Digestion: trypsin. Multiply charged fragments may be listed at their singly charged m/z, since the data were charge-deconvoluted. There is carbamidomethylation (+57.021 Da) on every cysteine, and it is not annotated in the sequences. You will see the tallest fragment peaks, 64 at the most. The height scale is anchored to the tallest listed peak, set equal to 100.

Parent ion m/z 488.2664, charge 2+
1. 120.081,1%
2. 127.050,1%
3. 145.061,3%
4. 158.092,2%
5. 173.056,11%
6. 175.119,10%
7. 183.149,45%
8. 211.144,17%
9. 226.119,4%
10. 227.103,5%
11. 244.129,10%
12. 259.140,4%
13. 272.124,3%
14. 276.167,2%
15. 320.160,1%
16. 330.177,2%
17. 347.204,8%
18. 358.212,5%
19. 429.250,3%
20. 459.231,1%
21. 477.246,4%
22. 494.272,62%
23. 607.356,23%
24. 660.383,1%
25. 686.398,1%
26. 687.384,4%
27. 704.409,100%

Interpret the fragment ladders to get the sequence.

At charge 2+, a precursor m/z of 488.2664 gives a neutral mass of 974.518 Da.

y ions, from the C-terminus, starting at water plus a proton (19.018):
y1 175.119: +156.101 = R
y2 276.167: +101.048 = T
y3 347.204: +71.037 = A
y4 494.272: +147.068 = F
y5 607.356: +113.084 = L/I
y6 704.409: +97.053 = P
Gap from the last y ion to MH+: 271.12 = a gap that may be D + R (this step gives no order)

With a proton (1.007) as the starting point, the b ladder from the N-terminus reads:
b2 173.056: +172.049 = a gap that may be D + G (this step gives no order)
b3 272.124: +99.068 = V

These singly charged ions give only part of the sequence: (172.049 Da)VPLFATR. Each L may be isoleucine.

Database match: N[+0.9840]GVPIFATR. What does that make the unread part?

N[+0.9840]G accounts for the 172.049 gap (calc. 172.048).
Whole peptide: calculated 974.519 Da, measured 974.518.

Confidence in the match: confident, 98%
Matched peaks: 120.081 [imm F], 145.061 [a2], 158.092 [y1-NH3], 173.056 [b2], 175.119 [y1], 183.149 [int PI-CO], 211.144 [int PI], 244.129 [a3], 259.140 [y2-NH3], 272.124 [b3], 276.167 [y2], 320.160 [int FAT], 330.177 [y3-NH3], 347.204 [y3], 358.212 [int PIF], 429.250 [int PIFA], 477.246 [y4-NH3], 494.272 [y4], 607.356 [y5], 686.398 [y6-H2O], 687.384 [y6-NH3], 704.409 [y6]